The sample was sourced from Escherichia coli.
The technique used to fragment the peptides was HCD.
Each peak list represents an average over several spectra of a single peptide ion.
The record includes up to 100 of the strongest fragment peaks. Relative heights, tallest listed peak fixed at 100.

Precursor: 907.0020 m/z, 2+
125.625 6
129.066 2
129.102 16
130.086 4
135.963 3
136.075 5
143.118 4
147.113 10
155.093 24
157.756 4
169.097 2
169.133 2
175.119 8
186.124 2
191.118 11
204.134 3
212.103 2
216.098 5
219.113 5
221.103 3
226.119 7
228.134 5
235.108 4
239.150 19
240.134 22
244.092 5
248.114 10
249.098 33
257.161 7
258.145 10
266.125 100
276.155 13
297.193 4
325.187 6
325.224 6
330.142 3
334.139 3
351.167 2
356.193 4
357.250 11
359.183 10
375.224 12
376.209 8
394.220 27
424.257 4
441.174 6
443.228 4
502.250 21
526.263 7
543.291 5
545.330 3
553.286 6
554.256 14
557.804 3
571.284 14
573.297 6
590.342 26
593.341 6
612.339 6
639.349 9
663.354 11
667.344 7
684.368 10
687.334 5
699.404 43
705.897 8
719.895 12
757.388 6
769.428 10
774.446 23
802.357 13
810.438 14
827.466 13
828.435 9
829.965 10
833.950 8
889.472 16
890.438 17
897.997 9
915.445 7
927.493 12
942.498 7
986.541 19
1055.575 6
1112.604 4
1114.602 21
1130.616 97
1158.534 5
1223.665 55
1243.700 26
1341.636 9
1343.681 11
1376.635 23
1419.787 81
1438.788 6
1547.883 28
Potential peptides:
1. HQKPVPALN[Deamidated]QPGGIVEK [99%]
Modified residues: deamidation on N9; Formula: C81H133N23O24; Share of listed intensity explained: 56%; Taxon: Escherichia coli; Order not shown by the fragments: H1-Q2, P4-V5, P6-A7, P11-G12
Marked peaks: {"y1+": 147.113, "y2+": 276.155, "y3+": 375.224, "y5+": 545.330, "y7+": 699.404, "y8+": 827.466, "y9+": 942.498, "y10+": 1055.575, "y12+": 1223.665, "y12++": 612.339, "y14+": 1419.787, "y15+": 1547.883, "y15++": 774.446, "b2+": 266.125, "b3+": 394.220, "b5+": 590.342, "b9+": 986.541, "b10+": 1114.602, "b10++": 557.804, "b13++": 663.354, "b14+": 1438.788, "b14++": 719.895, "b15++": 769.428, "b16++": 833.950, "y1-H2O+": 129.102, "y1-NH3+": 130.086, "y2-H2O+": 258.145, "y8-NH3+": 810.438, "y16-NH3++": 829.965, "b2-H2O+": 248.114, "b2-NH3+": 249.098, "b3-H2O+": 376.209, "prec-H2O++": 897.997, "int PA": 169.097, "int PGG": 212.103, "int N[Deamidated]Q-CO": 216.098, "int QP": 226.119, "int GGI": 228.134, "int N[Deamidated]Q": 244.092, "int QK": 257.161, "int PGGI": 325.187, "int KPV": 325.224, "int PGGIV": 424.257}